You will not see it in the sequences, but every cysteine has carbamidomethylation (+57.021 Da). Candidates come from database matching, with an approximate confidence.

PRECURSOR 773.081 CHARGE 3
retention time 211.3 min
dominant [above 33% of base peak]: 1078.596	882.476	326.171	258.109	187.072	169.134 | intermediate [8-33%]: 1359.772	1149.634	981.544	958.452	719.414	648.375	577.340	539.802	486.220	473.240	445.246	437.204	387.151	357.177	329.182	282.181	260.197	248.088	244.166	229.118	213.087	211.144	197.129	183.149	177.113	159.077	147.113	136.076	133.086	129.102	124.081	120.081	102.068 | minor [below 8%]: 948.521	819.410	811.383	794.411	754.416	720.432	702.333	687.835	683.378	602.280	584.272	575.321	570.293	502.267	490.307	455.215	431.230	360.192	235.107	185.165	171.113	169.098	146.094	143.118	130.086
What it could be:
#1 DAAVEPIDFPIAPVYAASMVLK - 99%
Modifications: none
Calculated mass: 2316.2076 Da
Protein: Acetyl-CoA acetyltransferase, mitochondrial (ACAT1, P24752)
Organism: Homo sapiens
Residues the ladder does not order: D1-A2, P6-D8, P10-I11, M19-V20
Identified fragments: y1 (147.113), y2 (260.197), y4 (490.307), y5 (577.340), y6 (648.375), y7 (719.414), y8 (882.476), y9 (981.544), y10 (1078.596), y10(2+) (539.802), y11 (1149.634), y11(2+) (575.321), y13 (1359.772), b2 (187.072), b3 (258.109), b4 (357.177), b5 (486.220), b8 (811.383), b9 (958.452), y1-H2O (129.102), y1-NH3 (130.086), a2 (159.077), a4 (329.182), int. AV-CO (143.118), int. AP (169.098), int. PV-CO (169.134), int. AV (171.113), int. PI-CO (183.149), int. PV (197.129), int. PI (211.144), int. VE (229.118), int. YA (235.107), int. PIA (282.181), int. VEP (326.171), int. PVY (360.192), int. APVY (431.230), int. EPID (455.215), int. PIDF (473.240), int. PVYAA (502.267), int. PIDFP (570.293), int. PIDFPI (683.378), Imm-F (120.081), Imm-Y (136.076)

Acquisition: The sample was prepared from Homo sapiens. Ion dissociation was performed by HCD.